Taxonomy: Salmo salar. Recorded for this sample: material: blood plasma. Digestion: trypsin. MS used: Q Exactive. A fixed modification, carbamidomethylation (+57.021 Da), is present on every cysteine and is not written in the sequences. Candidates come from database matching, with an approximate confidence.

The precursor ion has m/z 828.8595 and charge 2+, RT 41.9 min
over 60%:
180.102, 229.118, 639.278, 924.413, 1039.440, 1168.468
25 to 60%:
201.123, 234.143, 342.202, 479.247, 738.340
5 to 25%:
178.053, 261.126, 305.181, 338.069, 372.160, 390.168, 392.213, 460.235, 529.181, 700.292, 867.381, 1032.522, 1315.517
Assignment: VELM[Oxidation]EN[Deamidated]GEVCSSASK (almost certain, 99%)
PTMs: oxidation on M4 and deamidation on N6
Theoretical neutral mass: 1655.7019 Da
Bond coverage: 12 of 14
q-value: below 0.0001
Observed mass: 1655.704 Da
Stretches of unproven order: V1-E2, S14-K15
Ions assigned: 201.123 = a2; 229.118 = b2; 234.143 = y2; 261.126 = internal-LM[Oxidation]; 305.181 = y3; 342.202 = b3; 372.160 = internal-ELM[Oxidation]-H2O; 390.168 = internal-ELM[Oxidation]; 392.213 = y4; 479.247 = y5; 639.278 = y6; 738.340 = y7; 867.381 = y8; 924.413 = y9; 1039.440 = y10; 1168.468 = y11; 1315.517 = y12